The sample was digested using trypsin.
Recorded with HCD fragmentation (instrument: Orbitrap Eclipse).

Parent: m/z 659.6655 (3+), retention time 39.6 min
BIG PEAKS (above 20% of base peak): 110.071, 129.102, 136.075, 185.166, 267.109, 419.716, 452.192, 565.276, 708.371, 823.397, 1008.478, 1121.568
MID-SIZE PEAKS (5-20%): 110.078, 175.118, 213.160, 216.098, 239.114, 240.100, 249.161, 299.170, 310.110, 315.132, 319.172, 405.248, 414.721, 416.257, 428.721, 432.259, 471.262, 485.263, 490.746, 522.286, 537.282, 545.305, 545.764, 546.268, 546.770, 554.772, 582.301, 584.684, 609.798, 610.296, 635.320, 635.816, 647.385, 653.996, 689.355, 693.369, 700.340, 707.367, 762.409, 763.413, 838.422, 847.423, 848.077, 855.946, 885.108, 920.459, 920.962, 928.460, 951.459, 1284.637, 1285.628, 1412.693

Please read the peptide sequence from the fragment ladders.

Precursor m/z = 659.6655, charge = 3+, neutral mass = 1975.975 Da.

The y series goes from the C-terminus, and its starting value is water plus a proton (19.018):
y1 175.118: +156.100 = R
y3 416.257: +241.139 = possibly L/I + Q (order not shown)
y4 545.305: +129.048 = E
y5 708.371: +163.066 = Y
y6 823.397: +115.026 = D
y7 951.459: +128.062 = Q
y8 1008.478: +57.019 = G
y9 1121.568: +113.090 = L/I
y10 1284.637: +163.069 = Y
Last y ion to MH+: 692.34 = a stretch that the mass alone does not identify

b-ion ladder, read starting at the N-terminus, from a single proton (1.007):
b2 267.109: +266.102 = possibly E + H (order not shown)
b4 452.192: +185.083 = possibly A + N, or G + Q (order not shown)
b5 565.276: +113.084 = L/I
b6 693.369: +128.093 = K

Partial sequence: <gap 266.102><gap 185.083>LKYLGQDYE<gap 241.139>R. L stands for leucine or isoleucine, which have the same mass.

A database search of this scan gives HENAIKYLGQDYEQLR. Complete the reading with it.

HE weighs 266.102, for the gap of 266.102.
NA weighs 185.080, for the gap of 185.083.
QL weighs 241.143, for the gap of 241.139.
Total: 1975.975 Da calculated, 1975.975 Da from the precursor.

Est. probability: 0.99
Interpreted peaks: imm. H 110.071, imm. Y 136.075, y1 175.118, a2 239.114, b2 267.109, int. NAI 299.170, int. ENA 315.132, int. IKY 405.248, y3 416.257, b7-H2O^2+ 419.716, b7^2+ 428.721, b4 452.192, b8^2+ 485.263, a5 537.282, y4 545.305, b5 565.276, b11^2+ 635.320, b11^2+ iso1 635.816, precursor-NH3^3+ 653.996, b6 693.369, y5 708.371, y12^2+ 763.413, y6 823.397, b7-H2O 838.422, y14-NH3^2+ 847.423, y14^2+ 855.946, y15^2+ 920.459, y15^2+ iso1 920.962, y7 951.459, y8 1008.478, y9 1121.568, y10 1284.637